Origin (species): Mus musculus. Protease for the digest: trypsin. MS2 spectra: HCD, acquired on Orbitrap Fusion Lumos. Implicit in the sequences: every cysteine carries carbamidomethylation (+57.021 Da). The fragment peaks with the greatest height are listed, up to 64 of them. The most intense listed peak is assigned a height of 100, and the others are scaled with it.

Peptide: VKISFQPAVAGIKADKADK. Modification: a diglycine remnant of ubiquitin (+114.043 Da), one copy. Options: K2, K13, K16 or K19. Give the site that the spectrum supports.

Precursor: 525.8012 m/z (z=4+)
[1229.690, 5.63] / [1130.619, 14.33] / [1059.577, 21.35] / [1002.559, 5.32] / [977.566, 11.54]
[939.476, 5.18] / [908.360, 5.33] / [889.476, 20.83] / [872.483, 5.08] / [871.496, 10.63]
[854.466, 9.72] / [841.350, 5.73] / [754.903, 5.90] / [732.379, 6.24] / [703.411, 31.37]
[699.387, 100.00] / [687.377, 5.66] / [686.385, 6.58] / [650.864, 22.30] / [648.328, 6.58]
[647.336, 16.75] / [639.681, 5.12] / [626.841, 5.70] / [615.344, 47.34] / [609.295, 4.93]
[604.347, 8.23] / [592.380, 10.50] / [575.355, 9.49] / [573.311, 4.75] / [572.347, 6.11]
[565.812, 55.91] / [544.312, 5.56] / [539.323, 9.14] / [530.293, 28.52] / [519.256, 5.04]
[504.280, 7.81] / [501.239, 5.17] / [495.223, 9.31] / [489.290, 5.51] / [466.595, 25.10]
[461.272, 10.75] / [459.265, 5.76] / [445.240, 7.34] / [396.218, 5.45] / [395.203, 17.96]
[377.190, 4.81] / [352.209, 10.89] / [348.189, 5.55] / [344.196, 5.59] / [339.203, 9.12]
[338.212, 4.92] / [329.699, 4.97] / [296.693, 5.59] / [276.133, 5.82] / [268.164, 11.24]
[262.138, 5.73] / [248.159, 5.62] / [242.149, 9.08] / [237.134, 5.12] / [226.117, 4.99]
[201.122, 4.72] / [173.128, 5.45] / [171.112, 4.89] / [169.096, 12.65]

K13 is the site: VKISFQPAVAGIK(gg)ADKADK. Putting the modification on K13 matches y4 at 461.272 and y6 at 647.336; putting it on K16 does not. The observation of y2 at 262.138, y4 at 461.272 and y6 at 647.336 is consistent with K13 and inconsistent with K19. K13, not K2, is consistent with y10++ at 565.812, y11++ at 615.344 and y13++ at 699.387.

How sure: very strong
Explained peaks:
- y2 +DK, 262.138
- y4 +KA, 461.272
- y6 +AD, 647.336
- y7 +K(gg), 889.476
- y7++, 445.240
- y8 +I, 1002.559
- y9 +G, 1059.577
- y9++, 530.293
- y10 +A, 1130.619
- y10++, 565.812
- y11 +V, 1229.690
- y11++, 615.344
- y12++ +A, 650.864
- y13++ +P, 699.387
- y13+++, 466.595
- b5, 575.355
- b6 +Q, 703.411
- b6++, 352.209
- b8 +PA, 871.496
- y14-NH3++, 754.903
- b6-NH3, 686.385
- b8-NH3, 854.466
- int PA, 169.096
- int AV, 171.112
- int IS-CO, 173.128
- int IS, 201.122
- int QP, 226.117
- int AVA, 242.149
- int PAV, 268.164
- int FQ, 276.133
- int PAVA, 339.203
- int ISF, 348.189